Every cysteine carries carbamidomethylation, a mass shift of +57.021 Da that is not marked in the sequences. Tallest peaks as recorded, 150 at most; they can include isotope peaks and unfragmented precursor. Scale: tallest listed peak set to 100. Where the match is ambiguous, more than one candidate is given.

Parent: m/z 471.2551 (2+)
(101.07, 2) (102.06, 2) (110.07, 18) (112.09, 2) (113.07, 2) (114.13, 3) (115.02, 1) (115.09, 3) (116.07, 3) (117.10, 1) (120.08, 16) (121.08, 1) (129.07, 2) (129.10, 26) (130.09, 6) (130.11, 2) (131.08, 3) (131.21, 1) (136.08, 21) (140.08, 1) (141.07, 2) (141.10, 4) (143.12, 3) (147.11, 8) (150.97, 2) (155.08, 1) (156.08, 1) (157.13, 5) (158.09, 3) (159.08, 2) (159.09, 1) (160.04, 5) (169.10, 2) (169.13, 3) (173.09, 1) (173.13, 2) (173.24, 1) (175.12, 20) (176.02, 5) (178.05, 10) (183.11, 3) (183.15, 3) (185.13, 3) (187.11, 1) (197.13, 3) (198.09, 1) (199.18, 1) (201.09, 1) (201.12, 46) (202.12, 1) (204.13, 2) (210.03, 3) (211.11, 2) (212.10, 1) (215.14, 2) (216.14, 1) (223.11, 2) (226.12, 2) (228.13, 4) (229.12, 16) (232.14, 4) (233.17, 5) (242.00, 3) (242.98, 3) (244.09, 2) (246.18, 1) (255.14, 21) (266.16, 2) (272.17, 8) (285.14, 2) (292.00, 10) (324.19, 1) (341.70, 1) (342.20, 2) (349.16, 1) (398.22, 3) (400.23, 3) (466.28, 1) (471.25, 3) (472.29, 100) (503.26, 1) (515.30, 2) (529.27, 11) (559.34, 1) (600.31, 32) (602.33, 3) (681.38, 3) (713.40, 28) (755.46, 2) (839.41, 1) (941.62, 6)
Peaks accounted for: 175.12: y1 +R, 272.17: y2 +P, 400.23: y3 +Q, 529.27: y4 +E, 600.31: y5 +A, 713.40: y6 +L, 229.12: b2 +DL, 342.20: b3 +L, 158.09: y1-NH3, 255.14: y2-NH3, 211.11: b2-H2O, 201.12: a2, 157.13: internal LA-CO, 185.13: internal LA, 226.12: internal QP, 101.07: imm. Q, 102.06: imm. E, 112.09: imm. R-NH3, 202.12: a2 13C
Peptide matches: {"DLLAEQPR": 0.99}
Chemical formula: C40H68N12O14
Monoisotopic mass: 940.4978 Da
Error: -2.3 ppm
Neutral mass: 940.496 Da
Stretches of unproven order: D1-L2

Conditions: Digest: trypsin. These spectra were measured on Orbitrap Fusion. Peaks come from MaxQuant's processed lists, in which most multiply charged fragments are given as 1+.